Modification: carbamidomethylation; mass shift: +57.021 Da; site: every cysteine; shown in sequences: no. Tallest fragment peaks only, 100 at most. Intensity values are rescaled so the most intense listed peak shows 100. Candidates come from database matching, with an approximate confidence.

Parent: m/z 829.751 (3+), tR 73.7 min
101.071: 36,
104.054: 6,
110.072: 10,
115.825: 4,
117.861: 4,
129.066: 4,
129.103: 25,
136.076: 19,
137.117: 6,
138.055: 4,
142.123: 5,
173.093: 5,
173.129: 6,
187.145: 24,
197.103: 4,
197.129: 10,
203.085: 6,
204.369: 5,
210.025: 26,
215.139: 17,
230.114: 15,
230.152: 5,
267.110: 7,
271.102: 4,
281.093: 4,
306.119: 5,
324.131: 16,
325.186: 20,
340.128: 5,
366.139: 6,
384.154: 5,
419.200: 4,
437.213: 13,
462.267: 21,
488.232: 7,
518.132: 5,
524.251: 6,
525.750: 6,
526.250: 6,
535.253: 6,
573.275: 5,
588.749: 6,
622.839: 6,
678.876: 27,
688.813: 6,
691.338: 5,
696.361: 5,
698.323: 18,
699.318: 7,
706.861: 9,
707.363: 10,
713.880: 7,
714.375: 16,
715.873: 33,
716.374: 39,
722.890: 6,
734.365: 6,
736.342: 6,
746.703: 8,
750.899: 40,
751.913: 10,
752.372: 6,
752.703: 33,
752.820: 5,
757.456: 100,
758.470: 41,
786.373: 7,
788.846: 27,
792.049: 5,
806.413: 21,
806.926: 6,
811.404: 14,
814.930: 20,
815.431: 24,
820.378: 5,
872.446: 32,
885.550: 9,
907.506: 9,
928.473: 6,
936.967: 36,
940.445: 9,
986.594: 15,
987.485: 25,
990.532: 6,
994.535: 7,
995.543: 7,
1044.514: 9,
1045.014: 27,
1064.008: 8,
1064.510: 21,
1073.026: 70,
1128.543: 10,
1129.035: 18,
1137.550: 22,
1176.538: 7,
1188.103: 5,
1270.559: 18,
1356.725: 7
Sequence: ITQGNTEDQGSGPSETKPVVSISR, confident, 99%
Calculated monoisotopic mass: 2486.2249 Da
Matched intensity: 47%
Protein match: Conserved oligomeric Golgi complex subunit 2 (COG2, Q14746)
Position in protein: 487-510
Precursor neutral mass: 2486.231 Da
Order not fixed by the main ion series: G10-S11, G12-E15, P18-V20, S21-R24
Peak identities: immonium Q at 101.071; a2 at 187.145; b2-H2O at 197.129; b2 at 215.139; internal-TQ at 230.114; internal-TK at 230.152; b3-H2O at 325.186; y4 at 462.267; y13++ at 678.876; y14-NH3++ at 713.880; y15++ at 750.899; y7 at 757.456; y23+++ at 792.049; y16-NH3++ at 806.413; y16++ at 814.930; y16++ M+1 at 815.431; y17++ at 872.446; y8 at 885.550; y18++ at 936.967; y9 at 986.594; y19++ at 987.485; y20++ at 1044.514; y21-H2O++ at 1064.008; y21-NH3++ at 1064.510; y21++ at 1073.026; y22-NH3++ at 1128.543; y22-NH3++ M+1 at 1129.035

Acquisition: Biological source: Homo sapiens. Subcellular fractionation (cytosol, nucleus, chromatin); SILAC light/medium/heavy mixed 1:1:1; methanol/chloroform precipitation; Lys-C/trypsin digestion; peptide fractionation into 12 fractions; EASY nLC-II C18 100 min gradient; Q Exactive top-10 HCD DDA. Sample details: material: cultured cells; method: SILAC triplex (light, medium, heavy), Q Exactive HCD DDA; mixed cell types: embryonic stem cells, embryonic stem cell-derived MSC, bone marrow-derived MSC; extract: cytosolic protein fraction; fraction: 2. Fragmentation was done with HCD.